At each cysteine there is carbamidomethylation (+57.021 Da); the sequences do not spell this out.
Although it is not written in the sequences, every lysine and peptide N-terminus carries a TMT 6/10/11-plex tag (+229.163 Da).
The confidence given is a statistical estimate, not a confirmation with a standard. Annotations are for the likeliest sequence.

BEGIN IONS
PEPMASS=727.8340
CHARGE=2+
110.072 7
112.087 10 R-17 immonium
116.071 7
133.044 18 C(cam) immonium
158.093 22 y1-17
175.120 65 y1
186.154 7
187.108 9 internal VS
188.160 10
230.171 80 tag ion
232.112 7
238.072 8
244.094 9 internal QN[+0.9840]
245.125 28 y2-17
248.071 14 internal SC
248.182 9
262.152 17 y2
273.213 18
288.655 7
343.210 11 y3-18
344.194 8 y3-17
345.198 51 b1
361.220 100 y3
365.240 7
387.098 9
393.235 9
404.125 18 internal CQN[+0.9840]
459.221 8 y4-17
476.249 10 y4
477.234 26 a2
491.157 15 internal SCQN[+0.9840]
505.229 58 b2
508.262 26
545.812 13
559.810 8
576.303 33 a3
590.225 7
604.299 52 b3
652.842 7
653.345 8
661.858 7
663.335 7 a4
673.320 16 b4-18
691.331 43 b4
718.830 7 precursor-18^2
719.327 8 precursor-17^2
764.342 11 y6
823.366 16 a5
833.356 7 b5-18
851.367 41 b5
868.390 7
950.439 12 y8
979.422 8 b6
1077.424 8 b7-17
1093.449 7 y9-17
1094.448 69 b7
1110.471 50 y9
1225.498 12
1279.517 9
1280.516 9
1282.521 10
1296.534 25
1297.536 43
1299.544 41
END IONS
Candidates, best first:
1. DCVSCQN[+0.9840]VSR [confident, 99%]
PTMs: deamidation on N7; Calculated mass: 1453.6493 Da; Matched intensity: 74%; Bonds covered: 9 of 9; Organism: Mus musculus; Measured neutral mass: 1453.653 Da; Order not fixed by the main ion series: none

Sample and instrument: Source species: Mus musculus. Sample details: strain: C57BL/6J; material: pancreatic islets.